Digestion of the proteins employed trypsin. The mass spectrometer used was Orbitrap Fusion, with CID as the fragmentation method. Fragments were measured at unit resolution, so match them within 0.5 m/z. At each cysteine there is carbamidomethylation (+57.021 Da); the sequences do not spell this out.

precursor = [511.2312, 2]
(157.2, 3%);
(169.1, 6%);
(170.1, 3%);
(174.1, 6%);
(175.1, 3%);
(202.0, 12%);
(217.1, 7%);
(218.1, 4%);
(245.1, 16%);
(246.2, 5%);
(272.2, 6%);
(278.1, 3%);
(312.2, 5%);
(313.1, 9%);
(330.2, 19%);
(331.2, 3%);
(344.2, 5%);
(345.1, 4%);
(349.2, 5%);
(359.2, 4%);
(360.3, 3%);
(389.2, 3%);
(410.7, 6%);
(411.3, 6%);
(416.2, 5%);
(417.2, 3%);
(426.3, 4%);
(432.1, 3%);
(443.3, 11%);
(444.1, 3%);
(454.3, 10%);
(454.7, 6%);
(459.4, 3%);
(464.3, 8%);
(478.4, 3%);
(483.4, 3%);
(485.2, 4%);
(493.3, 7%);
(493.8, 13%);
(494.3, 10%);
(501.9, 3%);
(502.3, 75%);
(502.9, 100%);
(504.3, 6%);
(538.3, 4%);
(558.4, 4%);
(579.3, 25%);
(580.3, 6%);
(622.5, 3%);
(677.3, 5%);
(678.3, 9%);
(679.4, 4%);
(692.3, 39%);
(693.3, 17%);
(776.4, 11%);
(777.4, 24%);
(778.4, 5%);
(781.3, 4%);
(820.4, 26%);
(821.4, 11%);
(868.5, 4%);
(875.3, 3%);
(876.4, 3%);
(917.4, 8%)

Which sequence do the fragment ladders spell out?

Converting the precursor at m/z 511.2312 (2+) to neutral mass gives 1020.448 Da.

y series read C-terminus first; origin at water plus a proton (19.018):
y2 278.1: +259.1 = perhaps C(+57.02) + V, or K/Q + M (order unknown)
y3 349.2: +71.1 = A
y4 464.3: +115.1 = D
y5 579.3: +115.0 = D
y6 692.3: +113.0 = L/I
y7 820.4: +128.1 = K/Q
MH+ exceeds the last y ion by 201.1, corresponding to perhaps N + S (order unknown)

Reading from the N-terminal end, the b series starts at a proton (1.007):
b2 202.0: +201.0 = perhaps N + S (order unknown)
b3 330.2: +128.2 = K/Q
b4 443.3: +113.1 = L/I
b? 875.3: +432.0 = an open gap
Delta (MH+ - H2O - last b): 128.1 = K/Q

Between the cleavages of b 875.3 and y 278.1, by the precursor mass: 130.9 = M

Putting the steps together: [201.0 Da](K/Q)LDDAM(K/Q). This is not a full sequence. L stands for leucine or isoleucine, which have the same mass.

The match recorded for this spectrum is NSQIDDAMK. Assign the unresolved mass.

The gap of 201.0 is NS, calculated 201.075.
Total: 1020.455 Da calculated, 1020.448 Da from the precursor.

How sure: very strong, 99%
Fragment matches: 278.1 y2 | 349.2 y3 | 464.3 y4 | 579.3 y5 | 692.3 y6 | 820.4 y7 | 410.7 y7++ | 454.3 y8++ | 202.0 b2 | 330.2 b3 | 443.3 b4 | 875.3 b8 | 312.2 b3-H2O | 313.1 b3-NH3 | 426.3 b4-NH3 | 174.1 a2 | 502.3 p-H2O++ | 444.1 b4 isotope | 580.3 y5 isotope | 693.3 y6 isotope | 821.4 y7 isotope